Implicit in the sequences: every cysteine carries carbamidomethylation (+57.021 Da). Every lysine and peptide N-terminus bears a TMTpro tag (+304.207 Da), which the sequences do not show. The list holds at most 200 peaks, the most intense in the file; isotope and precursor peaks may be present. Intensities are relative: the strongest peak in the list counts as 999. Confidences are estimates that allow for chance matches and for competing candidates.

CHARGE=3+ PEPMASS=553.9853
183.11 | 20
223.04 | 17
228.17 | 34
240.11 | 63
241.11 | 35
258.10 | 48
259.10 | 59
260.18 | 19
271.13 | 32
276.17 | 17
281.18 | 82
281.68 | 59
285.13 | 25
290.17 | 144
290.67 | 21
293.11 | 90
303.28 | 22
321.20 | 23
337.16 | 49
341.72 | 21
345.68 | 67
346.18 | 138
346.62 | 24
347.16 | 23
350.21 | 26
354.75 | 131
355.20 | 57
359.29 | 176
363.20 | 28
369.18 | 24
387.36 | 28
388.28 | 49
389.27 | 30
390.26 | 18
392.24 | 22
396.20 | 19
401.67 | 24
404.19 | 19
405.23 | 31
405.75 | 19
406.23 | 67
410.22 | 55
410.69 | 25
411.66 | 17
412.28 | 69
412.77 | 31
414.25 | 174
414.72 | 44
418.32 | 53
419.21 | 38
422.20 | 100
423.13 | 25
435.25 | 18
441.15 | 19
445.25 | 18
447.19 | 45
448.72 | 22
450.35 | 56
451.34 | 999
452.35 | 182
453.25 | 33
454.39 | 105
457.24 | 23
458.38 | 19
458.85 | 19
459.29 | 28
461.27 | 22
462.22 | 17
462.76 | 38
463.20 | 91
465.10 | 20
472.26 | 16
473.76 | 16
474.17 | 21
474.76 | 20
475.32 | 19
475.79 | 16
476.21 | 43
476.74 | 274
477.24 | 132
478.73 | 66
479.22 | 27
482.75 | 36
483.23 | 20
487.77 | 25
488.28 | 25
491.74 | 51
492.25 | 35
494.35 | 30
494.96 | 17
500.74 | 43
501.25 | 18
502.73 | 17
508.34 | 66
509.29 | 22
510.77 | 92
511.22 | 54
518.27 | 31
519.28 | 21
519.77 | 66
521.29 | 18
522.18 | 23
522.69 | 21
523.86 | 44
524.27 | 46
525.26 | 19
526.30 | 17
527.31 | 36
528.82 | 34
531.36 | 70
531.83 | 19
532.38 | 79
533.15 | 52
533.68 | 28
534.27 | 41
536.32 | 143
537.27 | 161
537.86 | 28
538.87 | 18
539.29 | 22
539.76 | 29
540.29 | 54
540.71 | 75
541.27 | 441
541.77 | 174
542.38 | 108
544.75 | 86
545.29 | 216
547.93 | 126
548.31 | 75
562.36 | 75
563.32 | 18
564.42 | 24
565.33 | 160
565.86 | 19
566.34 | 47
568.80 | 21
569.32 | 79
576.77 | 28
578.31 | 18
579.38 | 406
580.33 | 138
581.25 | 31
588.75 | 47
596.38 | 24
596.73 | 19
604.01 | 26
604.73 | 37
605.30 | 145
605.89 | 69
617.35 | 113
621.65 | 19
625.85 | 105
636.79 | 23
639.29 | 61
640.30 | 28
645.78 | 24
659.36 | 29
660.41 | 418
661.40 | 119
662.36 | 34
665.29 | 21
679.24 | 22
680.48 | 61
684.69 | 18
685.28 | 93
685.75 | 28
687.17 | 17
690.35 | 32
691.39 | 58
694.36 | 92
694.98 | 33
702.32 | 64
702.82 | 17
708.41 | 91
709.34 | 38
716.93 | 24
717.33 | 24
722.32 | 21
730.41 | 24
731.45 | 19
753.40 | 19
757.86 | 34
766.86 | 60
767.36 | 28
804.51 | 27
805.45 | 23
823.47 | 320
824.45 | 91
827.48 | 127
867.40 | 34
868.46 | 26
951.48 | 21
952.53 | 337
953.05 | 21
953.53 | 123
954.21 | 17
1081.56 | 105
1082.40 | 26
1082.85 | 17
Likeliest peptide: ILEYEEQK
Conf.: secure, 99%
Formula: C63[13C]14H124N12[15N]4O23
Theoretical neutral mass: 1658.9376 Da
Error: -2.1 ppm
Share of listed intensity explained: 38%
Backbone bonds with an ion: 7 of 7
Organism: Homo sapiens
Observed mass: 1658.934 Da
Stretches of unproven order: none
Explained peaks: y2^2 = 290.17, y3^2 = 354.75, b1 = 418.32, y1 = 451.34, y1 13C = 452.35, b5^2 = 476.74, b2 = 531.36, b6^2 = 541.27, prec-H2O^3 = 547.93, y6^2 = 565.33, y2 = 579.38, y2 13C = 580.33, b7^2 = 605.30, b3 = 660.41, b3 13C = 661.40, y3 = 708.41, y3 13C = 709.34, b4 = 823.47, b4 13C = 824.45, b5 = 952.53, b6 = 1081.56, b6 13C = 1082.40

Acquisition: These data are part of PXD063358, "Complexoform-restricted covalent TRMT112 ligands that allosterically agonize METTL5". Derived from Homo sapiens. Sample details: strain: Ramos; material: cells; extract: streptavidin enrichment of probe-labelled proteins (protein-directed ABPP); method: TMT multiplex, MS3, Orbitrap; multiplexed conditions: DMSO or competitors FWG-1A, FWG-1B, FWG-2A, FWG-2B (50 µM, 3 h) followed by alkyne probes FWG-3A, FWG-3B, FWG-4A, FWG-4B (10 µM, 1 h); fraction: 06. Proteins were proteolysed with trypsin. The peptide ions were fragmented by CID. Fragment m/z values are accurate only to about 0.5.